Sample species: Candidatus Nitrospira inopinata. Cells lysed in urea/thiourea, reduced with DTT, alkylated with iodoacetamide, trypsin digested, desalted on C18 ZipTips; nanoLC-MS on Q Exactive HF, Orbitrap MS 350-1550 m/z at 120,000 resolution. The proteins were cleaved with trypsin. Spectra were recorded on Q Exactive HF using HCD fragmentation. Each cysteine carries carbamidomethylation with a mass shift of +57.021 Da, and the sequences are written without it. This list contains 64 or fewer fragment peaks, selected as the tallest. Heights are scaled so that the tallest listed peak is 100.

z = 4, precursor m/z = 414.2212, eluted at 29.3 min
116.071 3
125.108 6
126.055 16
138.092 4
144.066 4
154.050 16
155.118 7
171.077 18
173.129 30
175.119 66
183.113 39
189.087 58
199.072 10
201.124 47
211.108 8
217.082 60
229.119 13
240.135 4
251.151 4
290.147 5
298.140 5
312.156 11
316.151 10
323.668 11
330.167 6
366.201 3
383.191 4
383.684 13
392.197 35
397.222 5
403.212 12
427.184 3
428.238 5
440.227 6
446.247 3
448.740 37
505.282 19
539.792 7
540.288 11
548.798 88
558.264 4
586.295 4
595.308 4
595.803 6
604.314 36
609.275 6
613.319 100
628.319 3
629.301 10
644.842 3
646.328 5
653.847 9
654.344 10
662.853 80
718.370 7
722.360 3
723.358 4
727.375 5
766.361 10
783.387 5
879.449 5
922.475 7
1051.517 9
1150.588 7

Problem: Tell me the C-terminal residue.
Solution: It is arginine (R).

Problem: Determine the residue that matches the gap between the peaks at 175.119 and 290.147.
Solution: The spacing of 115.028 matches aspartate (D), whose residue mass is 115.027.

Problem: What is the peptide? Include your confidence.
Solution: LSEVESLLHAERDR, 99%

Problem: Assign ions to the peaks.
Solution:
173.129: a_2
175.119: y_1
183.113: b_2-H2O
189.087: internal SE-CO
199.072: internal SE-H2O
201.124: b_2
211.108: internal EV-H2O
217.082: internal SE
229.119: internal EV
251.151: internal LH
290.147: y_2
298.140: internal SEV-H2O
312.156: b_3-H2O
316.151: internal SEV
323.668: y_5^2+
330.167: b_3
366.201: y_9^3+
383.191: y_6-H2O^2+
383.684: y_6-NH3^2+
392.197: y_6^2+
428.238: y_3-H2O
440.227: y_7-NH3^2+
446.247: y_3
448.740: y_7^2+
505.282: y_8^2+
539.792: y_9-H2O^2+
540.288: b_10^2+
548.798: y_9^2+
558.264: y_4-NH3
595.803: b_11-H2O^2+
604.314: y_10-H2O^2+
613.319: y_10^2+
628.319: y_5-H2O
629.301: y_5-NH3
646.328: y_5
653.847: y_11-H2O^2+
654.344: y_11-NH3^2+
662.853: y_11^2+
718.370: y_12-H2O^2+
727.375: y_12^2+
766.361: y_6-NH3
783.387: y_6
879.449: y_7-NH3

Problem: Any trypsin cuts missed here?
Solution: Yes; the enzyme missed 1, after R12.

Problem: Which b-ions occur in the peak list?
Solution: b2, b3 and b10.